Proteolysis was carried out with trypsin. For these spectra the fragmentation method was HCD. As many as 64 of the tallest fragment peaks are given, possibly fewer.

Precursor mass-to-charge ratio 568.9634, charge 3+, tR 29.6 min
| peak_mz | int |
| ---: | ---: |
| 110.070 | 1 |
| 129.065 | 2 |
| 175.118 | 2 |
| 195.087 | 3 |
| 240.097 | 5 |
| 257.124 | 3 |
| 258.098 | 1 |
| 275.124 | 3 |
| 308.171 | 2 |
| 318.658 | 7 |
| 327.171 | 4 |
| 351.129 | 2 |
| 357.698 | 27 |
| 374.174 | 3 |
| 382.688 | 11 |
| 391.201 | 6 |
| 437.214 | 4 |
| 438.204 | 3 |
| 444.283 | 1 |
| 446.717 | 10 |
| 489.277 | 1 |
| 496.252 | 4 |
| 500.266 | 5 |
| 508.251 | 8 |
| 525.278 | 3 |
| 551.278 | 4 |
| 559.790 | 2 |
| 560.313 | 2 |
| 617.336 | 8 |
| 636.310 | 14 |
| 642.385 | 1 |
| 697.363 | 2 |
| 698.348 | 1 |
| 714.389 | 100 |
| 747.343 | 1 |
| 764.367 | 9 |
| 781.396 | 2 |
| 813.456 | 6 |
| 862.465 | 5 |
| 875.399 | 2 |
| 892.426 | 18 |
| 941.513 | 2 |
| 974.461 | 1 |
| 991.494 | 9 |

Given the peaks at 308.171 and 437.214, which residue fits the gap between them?
Between the peaks lies a gap of 129.043, matching glutamate (E), for which the residue mass is 129.043.

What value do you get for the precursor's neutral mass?
First m/z − 1.00728, then × 3: 1703.868 Da.

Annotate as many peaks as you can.
175.118,y1 +R
489.277,y4 +QSV
560.313,y5 +A
617.336,y6 +G
714.389,y7 +P
357.698,y7++
813.456,y8 +V
941.513,y9 +Q
195.087,b2 +GH
308.171,b3 +L
437.214,b4 +E
508.251,b5 +A
636.310,b6 +Q
318.658,b6++
764.367,b7 +Q
382.688,b7++
892.426,b8 +Q
446.717,b8++
991.494,b9 +V
496.252,b9++
697.363,y7-NH3
747.343,b7-NH3
374.174,b7-NH3++
875.399,b8-NH3
438.204,b8-NH3++
974.461,b9-NH3
129.065,int(GA)
257.124,int(QQ)
110.070,imm H

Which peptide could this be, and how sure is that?
GHLEAQQQVPGAQSVR
Assignment confidence: 99%

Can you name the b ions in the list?
b2, b3, b4, b5, b6, b7, b8 and b9.

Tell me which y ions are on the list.
y1, y4, y5, y6, y7, y8 and y9.

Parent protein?
RHTO0S10e01596g1_1 (RHTO0S_10e01596g, A0A061BAC6, Rhodotorula toruloides), residues 609 to 624 (other genes whose proteins hold it: 2).